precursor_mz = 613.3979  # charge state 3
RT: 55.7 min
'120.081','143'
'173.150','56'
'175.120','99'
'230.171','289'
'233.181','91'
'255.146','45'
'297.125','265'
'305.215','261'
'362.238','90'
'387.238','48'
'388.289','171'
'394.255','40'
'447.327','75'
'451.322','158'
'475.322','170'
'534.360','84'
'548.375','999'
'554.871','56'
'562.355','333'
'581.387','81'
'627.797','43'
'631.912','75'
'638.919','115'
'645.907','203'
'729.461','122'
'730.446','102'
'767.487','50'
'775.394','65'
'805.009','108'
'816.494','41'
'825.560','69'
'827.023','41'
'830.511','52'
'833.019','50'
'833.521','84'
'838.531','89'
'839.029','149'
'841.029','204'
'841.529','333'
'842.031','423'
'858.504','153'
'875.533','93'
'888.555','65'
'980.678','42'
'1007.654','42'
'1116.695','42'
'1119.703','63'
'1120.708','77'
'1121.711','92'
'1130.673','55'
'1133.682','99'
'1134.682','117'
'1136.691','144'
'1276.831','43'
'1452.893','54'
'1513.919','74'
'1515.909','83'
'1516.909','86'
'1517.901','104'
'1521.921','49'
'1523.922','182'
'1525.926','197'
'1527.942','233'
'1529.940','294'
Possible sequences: {"(tmtpro)-GLSPAQK(tmtpro)PK(tmtpro)": "high"}
PTMs: a TMTpro tag on the N-terminus, a TMTpro tag on K7 and a TMTpro tag on K9
Monoisotopic mass: 1837.1607 Da
Matched intensity: 36%
Bonds covered: 7 of 8
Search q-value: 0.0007
Residues whose order the peaks leave open: P4-A5
Annotation: 305.215 = cleaved tag | 362.238 = b1 | 447.327 = a2 | 451.322 = y1 | 475.322 = b2 | 534.360 = a3 | 548.375 = y2 | 554.871 = y4++ | 562.355 = b3 | 638.919 = y6++ | 645.907 = b7++ | 729.461 = int. PAQK(tmtpro) | 730.446 = b5 | 830.511 = a6 | 858.504 = b6 | 980.678 = y3 | 1276.831 = y6

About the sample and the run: Sample source (organism): Mus musculus. Tissue fractions separated on short gels, in-gel trypsin digestion, TMT 18-plex labelling, pooling, basic pH RP offline fractionation, then nano C18 RP LC-MS/MS (90 min) on Orbitrap Exploris 480 in data-dependent HCD mode. Experimental condition: run type: fraction series; material: cerebellum; fraction: 30. Enzyme: trypsin. Fragmentation: HCD; instrument: Orbitrap Exploris 480.